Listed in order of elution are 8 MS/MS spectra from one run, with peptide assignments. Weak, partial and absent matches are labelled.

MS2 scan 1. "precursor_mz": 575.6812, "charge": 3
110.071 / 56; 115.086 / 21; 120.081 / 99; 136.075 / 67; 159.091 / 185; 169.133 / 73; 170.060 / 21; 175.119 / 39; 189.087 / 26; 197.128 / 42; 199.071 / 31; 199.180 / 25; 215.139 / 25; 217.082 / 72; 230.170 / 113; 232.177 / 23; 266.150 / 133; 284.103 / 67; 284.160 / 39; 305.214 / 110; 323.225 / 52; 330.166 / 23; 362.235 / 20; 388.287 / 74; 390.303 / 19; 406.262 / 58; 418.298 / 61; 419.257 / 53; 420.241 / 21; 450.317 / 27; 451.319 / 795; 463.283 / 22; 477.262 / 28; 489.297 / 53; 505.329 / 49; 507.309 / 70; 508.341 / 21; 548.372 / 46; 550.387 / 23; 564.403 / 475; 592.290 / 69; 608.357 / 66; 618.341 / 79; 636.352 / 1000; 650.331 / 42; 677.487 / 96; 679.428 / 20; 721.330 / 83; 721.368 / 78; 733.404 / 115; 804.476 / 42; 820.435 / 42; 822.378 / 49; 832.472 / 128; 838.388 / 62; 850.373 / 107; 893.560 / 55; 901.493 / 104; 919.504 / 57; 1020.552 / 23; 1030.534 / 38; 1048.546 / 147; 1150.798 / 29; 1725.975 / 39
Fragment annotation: y1 (451.319); y2 (564.403); y3 (677.487); y5 (893.560); b1 (406.262); b2 (507.309); b3 (636.352); b4 (733.404); b5 (832.472); b6 (919.504); b7 (1048.546); b2-H2O (489.297); b3-H2O (618.341); b6-H2O (901.493); b7-H2O (1030.534); a3 (608.357); a5 (804.476); a7 (1020.552); int(PV-CO) (169.133); int(SE-CO) (189.087); int(PV) (197.128); int(SE-H2O) (199.071); int(SE) (217.082); int(PVS-H2O) (266.150); int(PVS) (284.160); int(SEL) (330.166); intact tag (305.214)
Peptide candidates:
1. (tmtpro)-TTEPVSELLK(tmtpro) (0.99)
Chemical formula: C65[13C]14H135N13[15N]4O24
Bonds covered: 9 of 9
Protein: Cathepsin D (Ctsd, P18242)
Taxon: Mus musculus

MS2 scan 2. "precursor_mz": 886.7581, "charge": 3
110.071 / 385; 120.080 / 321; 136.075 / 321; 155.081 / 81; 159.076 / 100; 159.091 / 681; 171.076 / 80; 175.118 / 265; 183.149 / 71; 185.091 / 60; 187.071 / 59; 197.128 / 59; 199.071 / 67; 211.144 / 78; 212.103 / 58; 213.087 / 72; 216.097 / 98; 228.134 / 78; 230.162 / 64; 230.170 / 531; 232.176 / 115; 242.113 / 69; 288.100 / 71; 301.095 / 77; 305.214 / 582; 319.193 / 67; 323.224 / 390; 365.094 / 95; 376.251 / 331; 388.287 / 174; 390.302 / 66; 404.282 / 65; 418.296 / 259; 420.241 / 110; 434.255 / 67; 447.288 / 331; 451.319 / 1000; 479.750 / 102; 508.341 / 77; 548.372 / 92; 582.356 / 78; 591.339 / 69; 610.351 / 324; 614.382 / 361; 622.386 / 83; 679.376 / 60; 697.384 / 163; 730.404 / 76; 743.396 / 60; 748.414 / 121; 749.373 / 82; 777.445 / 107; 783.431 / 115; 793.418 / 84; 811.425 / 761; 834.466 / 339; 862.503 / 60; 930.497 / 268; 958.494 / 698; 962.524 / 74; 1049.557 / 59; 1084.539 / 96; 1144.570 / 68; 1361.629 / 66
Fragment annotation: y1 (451.319); y2 (614.382); y3 (777.445); y4 (834.466); y5 (962.524); y6 (1049.557); b1 (376.251); b2 (447.288); b3 (610.351); b4 (697.384); b5 (811.425); b6 (958.494); b7 (1144.570); b9 (1361.629); b4-H2O (679.376); b5-H2O (793.418); a3 (582.356); a5 (783.431); a6 (930.497); int(SQ) (216.097); int(C(cam)GM(ox)) (365.094); Imm-F (120.080); Imm-Y (136.075); Imm-W (159.091); intact tag (305.214)
Peptide candidates:
1. (tmtpro)-AAYSNFWC(cam)GM(ox)TSQGYYK(tmtpro) (0.99)
Chemical formula: C108[13C]14H174N24[15N]4O34S2
Bonds covered: 14 of 16
Protein: Procollagen galactosyltransferase 1 (Colgalt1, Q8K297)
Taxon: Mus musculus

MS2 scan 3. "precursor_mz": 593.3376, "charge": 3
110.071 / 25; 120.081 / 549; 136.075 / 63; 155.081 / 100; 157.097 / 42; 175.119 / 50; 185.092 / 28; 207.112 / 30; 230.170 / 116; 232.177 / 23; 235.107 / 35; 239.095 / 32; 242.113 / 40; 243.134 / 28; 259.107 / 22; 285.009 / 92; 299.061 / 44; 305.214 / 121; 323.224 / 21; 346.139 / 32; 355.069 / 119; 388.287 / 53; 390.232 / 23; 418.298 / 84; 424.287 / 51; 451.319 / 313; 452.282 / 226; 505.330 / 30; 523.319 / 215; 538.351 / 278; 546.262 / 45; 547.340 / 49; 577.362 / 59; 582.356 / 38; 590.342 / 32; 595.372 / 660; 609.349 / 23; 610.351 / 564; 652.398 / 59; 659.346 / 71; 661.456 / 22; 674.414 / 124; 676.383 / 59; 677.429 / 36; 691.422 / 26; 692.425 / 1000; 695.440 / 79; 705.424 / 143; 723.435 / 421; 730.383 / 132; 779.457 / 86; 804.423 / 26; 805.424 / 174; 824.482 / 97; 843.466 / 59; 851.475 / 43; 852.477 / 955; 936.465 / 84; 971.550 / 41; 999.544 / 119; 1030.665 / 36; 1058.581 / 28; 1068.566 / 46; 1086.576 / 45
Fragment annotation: y1 (451.319); y2 (538.351); y3 (595.372); y4 (692.425); y5 (779.457); y5++ (390.232); b1 (452.282); b2 (523.319); b3 (610.351); b4 (723.435); b5 (852.477); b6 (999.544); b7 (1086.576); y3-H2O (577.362); y4-H2O (674.414); b4-H2O (705.424); b7-H2O (1068.566); a1 (424.287); a3 (582.356); a4 (695.440); a5 (824.482); a6 (971.550); a7 (1058.581); int(PG) (155.081); int(SP-CO) (157.097); int(SP) (185.092); int(FS-CO) (207.112); int(FS) (235.107); int(SPG) (242.113); int(LE) (243.134); Imm-F (120.081); intact tag (305.214)
Peptide candidates:
1. (tmtpro)-FASLEFSPGSK(tmtpro) (0.99)
Chemical formula: C70[13C]14H130N14[15N]4O23
Bonds covered: 10 of 10
Protein: ER membrane protein complex subunit 1 (Emc1, Q8C7X2)
Taxon: Mus musculus
Probably co-isolated: (tmtpro)-IEEEMLALQNER/3 at m/z 593.65, with y1 (175.119); y4 (546.262); b2 (547.340); y5 (659.346); b3 (676.383); y6 (730.383); b4 (805.424); y7 (843.466); b5 (936.465)

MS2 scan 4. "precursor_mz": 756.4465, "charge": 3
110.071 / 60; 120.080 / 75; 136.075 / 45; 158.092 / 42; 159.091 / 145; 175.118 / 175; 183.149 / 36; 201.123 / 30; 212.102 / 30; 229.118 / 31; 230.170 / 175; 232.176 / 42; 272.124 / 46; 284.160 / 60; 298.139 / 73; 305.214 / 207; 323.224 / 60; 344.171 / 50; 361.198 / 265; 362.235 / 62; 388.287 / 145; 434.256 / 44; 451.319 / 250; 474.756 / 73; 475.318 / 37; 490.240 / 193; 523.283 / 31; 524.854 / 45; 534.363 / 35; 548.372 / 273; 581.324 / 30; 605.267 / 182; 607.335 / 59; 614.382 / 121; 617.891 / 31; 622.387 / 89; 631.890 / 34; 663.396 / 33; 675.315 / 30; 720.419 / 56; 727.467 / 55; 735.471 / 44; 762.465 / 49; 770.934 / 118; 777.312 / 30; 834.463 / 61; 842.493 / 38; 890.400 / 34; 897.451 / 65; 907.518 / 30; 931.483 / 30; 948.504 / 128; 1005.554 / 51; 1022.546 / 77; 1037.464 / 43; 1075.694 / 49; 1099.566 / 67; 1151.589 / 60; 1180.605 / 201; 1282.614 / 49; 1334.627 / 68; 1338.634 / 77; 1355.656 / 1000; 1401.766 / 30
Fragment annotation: y1 (451.319); y2 (614.382); y3 (727.467); y4 (842.493); y5 (1005.554); y8 (1401.766); b1 (434.256); b5++ (631.890); b7++ (770.934); Imm-Y (136.075); Imm-W (159.091); intact tag (305.214)
Peptide candidates:
1. (tmtpro)-EK(tmtpro)PLWYDIYK(tmtpro) (0.99)
Chemical formula: C91[13C]21H170N16[15N]6O26
Bonds covered: 7 of 9
Protein: Small ribosomal subunit protein mS23 (Mrps23, Q8VE22)
Taxon: Mus musculus

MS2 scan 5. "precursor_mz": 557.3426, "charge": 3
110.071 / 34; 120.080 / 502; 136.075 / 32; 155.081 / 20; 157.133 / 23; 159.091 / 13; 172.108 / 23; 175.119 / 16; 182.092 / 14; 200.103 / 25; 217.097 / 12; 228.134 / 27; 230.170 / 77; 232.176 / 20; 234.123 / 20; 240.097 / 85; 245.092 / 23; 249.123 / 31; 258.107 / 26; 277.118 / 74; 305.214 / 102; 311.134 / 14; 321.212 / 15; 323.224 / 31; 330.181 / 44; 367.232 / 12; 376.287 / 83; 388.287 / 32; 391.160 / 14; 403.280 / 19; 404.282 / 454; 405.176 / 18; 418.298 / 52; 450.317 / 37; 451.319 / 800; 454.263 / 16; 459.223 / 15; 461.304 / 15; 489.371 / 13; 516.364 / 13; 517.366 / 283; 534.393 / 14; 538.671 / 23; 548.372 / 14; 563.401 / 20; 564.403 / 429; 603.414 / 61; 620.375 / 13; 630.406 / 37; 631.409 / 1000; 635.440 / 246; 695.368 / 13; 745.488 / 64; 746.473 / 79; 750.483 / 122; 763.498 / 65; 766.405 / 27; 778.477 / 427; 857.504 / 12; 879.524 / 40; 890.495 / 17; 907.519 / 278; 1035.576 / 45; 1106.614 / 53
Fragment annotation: y1 (451.319); y2 (564.403); y3 (635.440); y4 (763.498); b1 (404.282); b2 (517.366); b3 (631.409); b4 (778.477); b5 (907.519); b6 (1035.576); b7 (1106.614); y4-H2O (745.488); y4-NH3 (746.473); b5-NH3 (890.495); a1 (376.287); a2 (489.371); a3 (603.414); a4 (750.483); a5 (879.524); int(QA-CO) (172.108); int(QA) (200.103); int(LN) (228.134); int(EQ-H2O) (240.097); int(FE-CO) (249.123); int(EQ) (258.107); int(FE) (277.118); int(NFE) (391.160); int(FEQ) (405.176); Imm-F (120.080); intact tag (305.214)
Peptide candidates:
1. (tmtpro)-VLNFEQAIK(tmtpro) (0.99)
Chemical formula: C65[13C]14H130N14[15N]4O20
Bonds covered: 8 of 8
Protein: N-alpha-acetyltransferase 35, NatC auxiliary subunit (Naa35, Q6PHQ8)
Taxon: Mus musculus

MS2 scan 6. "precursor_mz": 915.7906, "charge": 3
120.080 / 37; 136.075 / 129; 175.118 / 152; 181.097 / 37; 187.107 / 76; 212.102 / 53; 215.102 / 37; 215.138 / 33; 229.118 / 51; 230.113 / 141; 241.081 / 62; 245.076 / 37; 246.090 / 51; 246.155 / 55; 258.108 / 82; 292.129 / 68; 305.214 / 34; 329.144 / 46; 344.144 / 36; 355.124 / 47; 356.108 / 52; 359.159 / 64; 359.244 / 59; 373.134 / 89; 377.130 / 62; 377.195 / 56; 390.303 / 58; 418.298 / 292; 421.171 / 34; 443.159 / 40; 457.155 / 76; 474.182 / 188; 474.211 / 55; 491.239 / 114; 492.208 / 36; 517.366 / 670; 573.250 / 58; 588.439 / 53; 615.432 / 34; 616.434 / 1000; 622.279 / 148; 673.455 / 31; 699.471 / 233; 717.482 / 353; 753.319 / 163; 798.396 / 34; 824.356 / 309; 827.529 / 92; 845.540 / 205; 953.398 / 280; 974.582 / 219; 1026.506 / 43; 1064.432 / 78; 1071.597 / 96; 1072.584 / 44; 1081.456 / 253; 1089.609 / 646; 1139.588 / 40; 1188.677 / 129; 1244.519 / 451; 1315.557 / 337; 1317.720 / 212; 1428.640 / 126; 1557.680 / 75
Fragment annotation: y1 (175.118); y2 (246.155); y3 (377.195); y4 (491.239); y5 (622.279); y6 (753.319); y7 (824.356); y8 (953.398); y9 (1081.456); y10 (1244.519); y11 (1315.557); y12 (1428.640); y13 (1557.680); b1 (418.298); b2 (517.366); b3 (616.434); b4 (717.482); b5 (845.540); b6 (974.582); b7 (1089.609); b8 (1188.677); b9 (1317.720); y4-NH3 (474.211); y9-NH3 (1064.432); b4-H2O (699.471); b5-H2O (827.529); b7-H2O (1071.597); b7-NH3 (1072.584); a1 (390.303); a3 (588.439); int(DV-CO) (187.107); int(TQ-H2O) (212.102); int(DV) (215.102); int(VE) (229.118); int(TQ) (230.113); int(ED) (245.076); int(MN) (246.090); int(QE) (258.108); int(YQ) (292.129); int(QEA) (329.144); int(EDV) (344.144); int(QED-H2O) (355.124); int(QED) (373.134); int(MMN) (377.130); int(YQE) (421.171); int(TQED) (474.182); int(AYQE) (492.208); Imm-Y (136.075); intact tag (305.214)
Peptide candidates:
1. (tmtpro)-LVVTQEDVELAYQEAMMNMAR (0.99)
Chemical formula: C111[13C]7H194N28[15N]2O38S3
Bonds covered: 20 of 20
Protein: Selenide, water dikinase 1 (Sephs1, Q8BH69)
Taxon: Mus musculus

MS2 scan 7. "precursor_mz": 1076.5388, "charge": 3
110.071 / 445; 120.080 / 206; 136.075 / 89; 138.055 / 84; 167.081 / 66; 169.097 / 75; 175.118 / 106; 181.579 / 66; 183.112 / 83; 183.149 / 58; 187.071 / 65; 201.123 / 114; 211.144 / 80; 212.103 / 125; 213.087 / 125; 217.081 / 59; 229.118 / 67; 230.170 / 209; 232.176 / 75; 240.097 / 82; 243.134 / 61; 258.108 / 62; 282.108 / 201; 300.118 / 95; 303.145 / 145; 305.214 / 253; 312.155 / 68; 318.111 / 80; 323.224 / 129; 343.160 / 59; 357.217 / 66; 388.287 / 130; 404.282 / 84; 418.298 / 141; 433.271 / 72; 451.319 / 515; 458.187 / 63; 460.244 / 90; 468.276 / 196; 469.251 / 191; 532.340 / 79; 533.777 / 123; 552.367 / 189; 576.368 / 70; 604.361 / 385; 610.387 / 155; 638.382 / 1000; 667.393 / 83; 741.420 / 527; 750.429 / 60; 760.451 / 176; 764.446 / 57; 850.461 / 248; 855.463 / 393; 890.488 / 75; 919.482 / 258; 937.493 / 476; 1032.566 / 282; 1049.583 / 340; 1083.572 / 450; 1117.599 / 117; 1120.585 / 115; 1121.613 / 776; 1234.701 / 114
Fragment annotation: y1 (451.319); y2 (552.367); y3 (667.393); b1 (468.276); b3 (638.382); b5 (850.461); b6 (937.493); b8 (1121.613); b9 (1234.701); y4-CH4SO (750.429); b6-H2O (919.482); b7-H2O (1032.566); a3 (610.387); int(PDS-H2O) (282.108); int(PDS) (300.118); int(EMG) (318.111); Imm-Y (136.075); intact tag (305.214)
Peptide candidates:
1. (tmtpro)-YGLPDSLAILSEMGEVTEGM(ox)M(ox)DTK(tmtpro) (0.40)
2. (tmtpro)-YGLPDSLAILSEM(ox)GEVTEGMM(ox)DTK(tmtpro) (0.25)
3. (tmtpro)-YGLPDSLAILSEM(ox)GEVTEGM(ox)MDTK(tmtpro) (0.25)
Localization is not certain.
Protein: PAT complex subunit CCDC47 (Ccdc47, Q9D024)
Taxon: Mus musculus

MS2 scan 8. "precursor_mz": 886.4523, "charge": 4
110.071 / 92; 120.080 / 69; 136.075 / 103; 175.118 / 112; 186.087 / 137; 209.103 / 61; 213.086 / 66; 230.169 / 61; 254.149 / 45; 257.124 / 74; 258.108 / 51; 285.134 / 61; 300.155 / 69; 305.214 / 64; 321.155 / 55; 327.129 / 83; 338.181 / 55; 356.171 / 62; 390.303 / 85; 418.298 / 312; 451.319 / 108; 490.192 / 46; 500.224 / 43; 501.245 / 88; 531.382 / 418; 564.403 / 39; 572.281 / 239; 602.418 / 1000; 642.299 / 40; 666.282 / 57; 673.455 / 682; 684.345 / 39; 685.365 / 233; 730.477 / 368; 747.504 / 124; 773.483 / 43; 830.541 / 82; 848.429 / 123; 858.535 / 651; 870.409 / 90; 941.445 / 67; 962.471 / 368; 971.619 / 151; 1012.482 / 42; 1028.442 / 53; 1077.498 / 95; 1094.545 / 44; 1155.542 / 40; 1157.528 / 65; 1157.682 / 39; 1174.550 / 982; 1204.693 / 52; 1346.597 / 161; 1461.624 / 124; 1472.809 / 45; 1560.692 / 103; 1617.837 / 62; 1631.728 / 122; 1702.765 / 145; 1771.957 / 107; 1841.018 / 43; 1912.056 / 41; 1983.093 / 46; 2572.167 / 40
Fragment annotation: y1 (175.118); y2 (338.181); y3 (501.245); y4 (572.281); y5 (685.365); y6 (848.429); y7 (962.471); y8 (1077.498); y9 (1174.550); y11 (1346.597); y12 (1461.624); y13 (1560.692); y14 (1631.728); y15 (1702.765); y23 (2572.167); b1 (418.298); b2 (531.382); b3 (602.418); b4 (673.455); b5 (730.477); b6 (858.535); b7 (971.619); b9 (1157.682); b15 (1841.018); b16 (1912.056); b17 (1983.093); y2-NH3 (321.155); y9-NH3 (1157.528); a1 (390.303); a6 (830.541); int(GQ) (186.087); int(HA) (209.103); int(DP) (213.086); int(AGQ) (257.124); int(ADA) (258.108); int(FH) (285.134); int(LAD) (300.155); int(PDN) (327.129); int(FHA) (356.171); int(PDNY) (490.192); int(SQFH) (500.224); Imm-H (110.071); Imm-F (120.080); Imm-Y (136.075); intact tag (305.214)
Peptide candidates:
1. (tmtpro)-LLAAGQLADALSQFHAAVDGDPDNYIAYYR (0.99)
Chemical formula: C154[13C]7H241N39[15N]2O49
Bonds covered: 22 of 29
Protein: DnaJ homolog subfamily C member 3 (Dnajc3, Q91YW3)
Taxon: Mus musculus

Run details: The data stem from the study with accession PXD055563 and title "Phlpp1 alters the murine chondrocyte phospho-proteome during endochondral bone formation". Sample source (organism): Mus musculus. Experimental condition: material: chondrocytes; extract: total protein (unenriched); fraction: 03. The enzyme used for digestion was trypsin. These spectra were measured on Orbitrap Fusion Lumos.